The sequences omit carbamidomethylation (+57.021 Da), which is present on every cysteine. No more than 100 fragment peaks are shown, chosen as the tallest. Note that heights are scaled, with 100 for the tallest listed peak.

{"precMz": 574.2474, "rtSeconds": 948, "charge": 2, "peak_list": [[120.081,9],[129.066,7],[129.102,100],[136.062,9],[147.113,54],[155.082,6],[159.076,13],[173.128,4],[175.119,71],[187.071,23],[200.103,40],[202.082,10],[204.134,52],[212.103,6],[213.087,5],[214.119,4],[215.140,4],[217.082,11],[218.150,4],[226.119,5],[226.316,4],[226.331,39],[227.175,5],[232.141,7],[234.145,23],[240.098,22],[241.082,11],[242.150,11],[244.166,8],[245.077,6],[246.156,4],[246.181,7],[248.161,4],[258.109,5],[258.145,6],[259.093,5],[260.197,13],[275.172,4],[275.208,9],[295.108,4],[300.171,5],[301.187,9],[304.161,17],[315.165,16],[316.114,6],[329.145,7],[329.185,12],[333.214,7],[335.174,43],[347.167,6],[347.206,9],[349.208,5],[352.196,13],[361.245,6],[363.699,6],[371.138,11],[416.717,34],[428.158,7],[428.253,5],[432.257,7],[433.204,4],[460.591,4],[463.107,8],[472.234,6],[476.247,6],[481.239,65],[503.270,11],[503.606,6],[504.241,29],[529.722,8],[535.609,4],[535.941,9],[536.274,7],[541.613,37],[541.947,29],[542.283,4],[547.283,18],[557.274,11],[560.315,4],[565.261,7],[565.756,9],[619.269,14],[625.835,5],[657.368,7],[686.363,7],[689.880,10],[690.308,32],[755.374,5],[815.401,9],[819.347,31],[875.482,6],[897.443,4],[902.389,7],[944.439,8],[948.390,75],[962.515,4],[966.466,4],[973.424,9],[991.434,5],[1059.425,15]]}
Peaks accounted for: 175.119 (y1) | 200.103 (b2) | 258.109 (internal-ADA) | 304.161 (y2) | 316.114 (internal-EAD) | 329.145 (b3) | 433.204 (y3) | 504.241 (y4) | 529.722 (y9-H2O++) | 619.269 (y5) | 690.308 (y6) | 819.347 (y7) | 948.390 (y8) | 1059.425 (y9-NH3)
Peptide call: AQEEADAEER
Confidence: 99%
Alternatives: none close
Modifications: none; Formula: C44H70N14O22; Theoretical neutral mass: 1146.4789 Da; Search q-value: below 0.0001; Residues whose order the peaks leave open: A1-Q2

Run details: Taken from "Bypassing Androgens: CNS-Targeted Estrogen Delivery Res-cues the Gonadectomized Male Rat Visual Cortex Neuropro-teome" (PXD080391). Species: Rattus norvegicus. Sample conditions: strain: Brown Norway; material: visual cortex. The digest was prepared with trypsin. Instrument for these spectra: Orbitrap Exploris 480.